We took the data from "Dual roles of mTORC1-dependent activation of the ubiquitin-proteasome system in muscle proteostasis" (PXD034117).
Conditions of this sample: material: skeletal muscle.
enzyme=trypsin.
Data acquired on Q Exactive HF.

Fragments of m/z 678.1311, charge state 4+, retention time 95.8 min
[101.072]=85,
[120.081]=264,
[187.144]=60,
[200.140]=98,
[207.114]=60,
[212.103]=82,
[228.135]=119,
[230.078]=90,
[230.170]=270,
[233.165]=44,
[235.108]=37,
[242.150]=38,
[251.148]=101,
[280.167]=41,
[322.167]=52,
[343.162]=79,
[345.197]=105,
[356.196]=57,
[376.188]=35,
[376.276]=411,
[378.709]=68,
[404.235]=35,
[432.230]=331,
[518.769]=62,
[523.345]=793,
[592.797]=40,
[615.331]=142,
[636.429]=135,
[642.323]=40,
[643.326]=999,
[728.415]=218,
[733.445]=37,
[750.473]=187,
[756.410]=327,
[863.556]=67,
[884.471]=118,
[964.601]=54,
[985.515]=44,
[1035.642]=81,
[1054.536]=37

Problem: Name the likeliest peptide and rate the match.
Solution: [TMT6plex]-DSPNIQTSFLDNIATLNIFK[TMT6plex], 0.99

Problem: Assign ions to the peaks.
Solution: 643.326 [b4+], 523.345 [y2+], 376.276 [y1+], 432.230 [b2+], 756.410 [b5+], 230.170 [tag ion], 120.081 [Imm-F], 728.415 [a5+], 750.473 [y4+], 615.331 [a4+], 636.429 [y3+], 228.135 [int. NI], 884.471 [b6+], 345.197 [b1+], 200.140 [int. NI-CO], 230.078 [int. DN], 101.072 [Imm-Q], 212.103 [int. PN], 1035.642 [y7+], 343.162 [int. LDN], 863.556 [y5+], 207.114 [int. SF-CO], 356.196 [int. NIQ], 964.601 [y6+], 985.515 [b7+], 242.150 [int. IQ], 733.445 [y4-NH3+], 235.108 [int. SF], 1054.536 [b8-H2O+], 404.235 [a2+], 376.188 [int. FLD]

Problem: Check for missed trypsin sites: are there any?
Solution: No missed cleavages.